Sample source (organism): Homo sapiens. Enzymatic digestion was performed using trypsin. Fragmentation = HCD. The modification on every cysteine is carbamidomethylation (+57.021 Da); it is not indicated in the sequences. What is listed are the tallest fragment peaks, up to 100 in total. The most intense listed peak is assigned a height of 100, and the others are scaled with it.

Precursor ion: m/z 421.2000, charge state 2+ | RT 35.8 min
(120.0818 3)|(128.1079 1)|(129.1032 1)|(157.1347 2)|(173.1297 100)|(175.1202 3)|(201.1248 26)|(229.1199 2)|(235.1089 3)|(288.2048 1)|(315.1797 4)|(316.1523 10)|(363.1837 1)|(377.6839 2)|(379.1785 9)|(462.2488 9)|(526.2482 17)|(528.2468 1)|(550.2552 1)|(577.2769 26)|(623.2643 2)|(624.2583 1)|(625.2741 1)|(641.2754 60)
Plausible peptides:
  SLDFGM(ox)R, secure
Calculated monoisotopic mass: 840.3800 Da; Error: +6.5 ppm; Cleavages seen: 5 of 6; Source protein: SHC-transforming protein 4 (SHC4, Q6S5L8); Residues: 208-214; Taxon: Homo sapiens; Observed mass: 840.385 Da
Identified fragments:
mz,ion
175.1202,y1 +R
379.1785,y3 +GM(ox)
526.2482,y4 +F
641.2754,y5 +D
377.6839,y6^2 +L
201.1248,b2 +SL
316.1523,b3 +D
315.1797,y3-CH4SO
462.2488,y4-CH4SO
577.2769,y5-CH4SO
623.2643,y5-H2O
173.1297,a2
229.1199,internal-LD
120.0818,imm(F)